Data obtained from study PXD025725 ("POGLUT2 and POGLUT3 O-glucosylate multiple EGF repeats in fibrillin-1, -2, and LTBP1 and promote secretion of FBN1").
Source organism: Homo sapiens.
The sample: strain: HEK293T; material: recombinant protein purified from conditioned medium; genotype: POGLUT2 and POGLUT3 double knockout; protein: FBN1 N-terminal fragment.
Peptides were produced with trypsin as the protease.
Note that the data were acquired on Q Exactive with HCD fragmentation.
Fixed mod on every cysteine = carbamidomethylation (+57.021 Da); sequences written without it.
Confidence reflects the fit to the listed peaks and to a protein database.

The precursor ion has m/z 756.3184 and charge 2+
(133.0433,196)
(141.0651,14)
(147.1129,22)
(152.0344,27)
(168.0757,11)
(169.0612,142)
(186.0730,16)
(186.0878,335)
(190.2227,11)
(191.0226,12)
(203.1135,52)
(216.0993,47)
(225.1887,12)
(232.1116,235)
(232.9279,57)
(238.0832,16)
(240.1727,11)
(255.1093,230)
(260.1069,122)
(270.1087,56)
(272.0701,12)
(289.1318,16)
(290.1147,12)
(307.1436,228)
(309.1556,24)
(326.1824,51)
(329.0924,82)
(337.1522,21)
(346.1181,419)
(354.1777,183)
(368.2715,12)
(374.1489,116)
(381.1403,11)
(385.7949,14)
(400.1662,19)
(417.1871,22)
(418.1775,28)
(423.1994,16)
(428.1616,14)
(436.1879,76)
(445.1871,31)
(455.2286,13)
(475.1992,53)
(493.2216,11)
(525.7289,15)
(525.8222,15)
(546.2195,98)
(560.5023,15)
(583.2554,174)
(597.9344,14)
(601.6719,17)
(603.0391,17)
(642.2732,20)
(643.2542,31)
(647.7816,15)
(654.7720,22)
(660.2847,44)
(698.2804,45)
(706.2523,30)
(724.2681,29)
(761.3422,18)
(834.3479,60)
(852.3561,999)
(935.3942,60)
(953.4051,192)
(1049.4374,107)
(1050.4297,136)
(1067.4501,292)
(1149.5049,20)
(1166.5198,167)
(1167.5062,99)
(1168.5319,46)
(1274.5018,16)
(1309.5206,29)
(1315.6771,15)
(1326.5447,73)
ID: GQCVNTPGDFECK, high
PTMs: only the fixed ones | Elemental formula: C61H94N18O23S2 | Mass error: +2.8 ppm | Explained intensity: 80% | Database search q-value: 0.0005
Fragment annotation: 133.0433: Imm-C(cam) | 147.1129: y1+ | 168.0757: b2-H2O+ | 169.0612: b2-NH3+ | 186.0878: b2+ | 216.0993: int. NT | 232.1116: int. CV-CO | 260.1069: int. CV | 270.1087: int. PGD | 289.1318: y2-H2O+ | 290.1147: y2-NH3+ | 307.1436: y2+ | 329.0924: b3-NH3+ | 346.1181: b3+ | 374.1489: int. CVN | 418.1775: y3-H2O+ | 428.1616: b4-NH3+ | 436.1879: y3+ | 445.1871: b4+ | 475.1992: int. CVNT | 546.2195: int. PGDFE | 583.2554: y4+ | 642.2732: b6-H2O+ | 643.2542: b6-NH3+ | 654.7720: y11-H2O++ | 660.2847: b6+ | 698.2804: y5+ | 706.2523: int. PGDFEC | 834.3479: y7-H2O+ | 852.3561: y7+ | 935.3942: y8-H2O+ | 953.4051: y8+ | 1049.4374: y9-H2O+ | 1050.4297: y9-NH3+ | 1067.4501: y9+ | 1166.5198: y10+ | 1309.5206: y11-NH3+ | 1326.5447: y11+